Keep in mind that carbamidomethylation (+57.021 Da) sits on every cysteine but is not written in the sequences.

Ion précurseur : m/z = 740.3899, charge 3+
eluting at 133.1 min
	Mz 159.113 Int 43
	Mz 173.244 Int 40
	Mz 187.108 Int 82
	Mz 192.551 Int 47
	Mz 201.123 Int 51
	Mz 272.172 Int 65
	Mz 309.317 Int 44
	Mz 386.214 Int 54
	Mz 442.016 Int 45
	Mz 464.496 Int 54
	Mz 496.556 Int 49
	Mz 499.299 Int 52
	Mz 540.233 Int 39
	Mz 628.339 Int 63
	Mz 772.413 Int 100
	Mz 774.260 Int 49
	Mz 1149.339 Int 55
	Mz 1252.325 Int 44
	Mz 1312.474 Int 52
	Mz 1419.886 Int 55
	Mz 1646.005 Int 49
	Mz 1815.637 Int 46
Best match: SVVIEISNITNNYCLLNPR
ID confidence: high
PTMs: only the fixed ones; Monoisotopic mass: 2218.1416 Da; Precursor mass error: +2.8 ppm; Cleavages seen: 5 of 18; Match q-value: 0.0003; Neutral mass: 2218.148 Da; Residues whose order the peaks leave open: S1-V2, V3-Y13, C14-L15, P18-R19
Identified fragments:
	Mz 159.113 Int 43 [a2]
	Mz 173.244 Int 40 [?]
	Mz 187.108 Int 82 [b2]
	Mz 192.551 Int 47 [?]
	Mz 201.123 Int 51 [?]
	Mz 272.172 Int 65 [y2]
	Mz 309.317 Int 44 [?]
	Mz 386.214 Int 54 [y3]
	Mz 442.016 Int 45 [?]
	Mz 464.496 Int 54 [?]
	Mz 496.556 Int 49 [?]
	Mz 499.299 Int 52 [y4]
	Mz 540.233 Int 39 [?]
	Mz 628.339 Int 63 [?]
	Mz 772.413 Int 100 [y6]
	Mz 774.260 Int 49 [?]
	Mz 1149.339 Int 55 [?]
	Mz 1252.325 Int 44 [?]
	Mz 1312.474 Int 52 [?]
	Mz 1419.886 Int 55 [?]
	Mz 1646.005 Int 49 [?]
	Mz 1815.637 Int 46 [?]

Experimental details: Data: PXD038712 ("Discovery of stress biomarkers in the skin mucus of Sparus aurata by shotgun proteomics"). This sample is of Sparus aurata origin. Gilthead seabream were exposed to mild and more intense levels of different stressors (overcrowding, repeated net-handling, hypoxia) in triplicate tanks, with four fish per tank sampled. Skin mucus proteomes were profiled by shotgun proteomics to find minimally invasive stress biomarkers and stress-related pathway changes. Recorded for this sample: material: skin mucus; treatment: hypoxia. Protease for the digest: trypsin. Instrument = Q Exactive.